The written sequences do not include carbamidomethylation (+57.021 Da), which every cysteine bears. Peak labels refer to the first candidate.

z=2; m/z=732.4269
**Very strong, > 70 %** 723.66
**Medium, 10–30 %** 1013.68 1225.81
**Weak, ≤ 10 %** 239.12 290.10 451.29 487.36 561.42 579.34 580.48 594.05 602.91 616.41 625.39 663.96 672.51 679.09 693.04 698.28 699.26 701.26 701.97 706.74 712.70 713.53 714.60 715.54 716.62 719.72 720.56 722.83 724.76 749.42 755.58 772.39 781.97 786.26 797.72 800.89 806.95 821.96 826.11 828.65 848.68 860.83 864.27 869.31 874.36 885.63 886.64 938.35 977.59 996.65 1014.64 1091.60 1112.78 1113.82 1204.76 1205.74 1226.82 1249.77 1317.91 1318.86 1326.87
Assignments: 487.36 = y4+ | 616.41 = y5+ | 715.54 = y6+ | 828.65 = y7+ | 885.63 = y8+ | 1013.68 = y9+ | 1112.78 = y10+ | 1225.81 = y11+ | 1326.87 = y12+ | 663.96 = y12++ | 239.12 = b2+ | 451.29 = b4+ | 579.34 = b5+ | 749.42 = b7+ | 848.68 = b8+ | 977.59 = b9+ | 1091.60 = b10+ | 1204.76 = b11+ | 1317.91 = b12+ | 996.65 = y9-NH3+ | 561.42 = b5-H2O+ | 723.66 = precursor-H2O++ | 580.48 = b5+ M+1 | 716.62 = y6+ M+1 | 886.64 = y8+ M+1 | 1014.64 = y9+ M+1 | 1113.82 = y10+ M+1 | 1205.74 = b11+ M+1 | 1226.82 = y11+ M+1 | 1318.86 = b12+ M+1
Sequences that fit: {"HTLVQGLVENLLK": "99%"}
Modified residues: none
Intensity explained: 70%
Neutral mass: 1462.839 Da

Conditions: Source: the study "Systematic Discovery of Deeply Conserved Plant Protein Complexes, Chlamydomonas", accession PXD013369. Sample: Chlamydomonas reinhardtii. Digestion enzyme: trypsin. The fragment scans are low resolution (about ±0.5 m/z).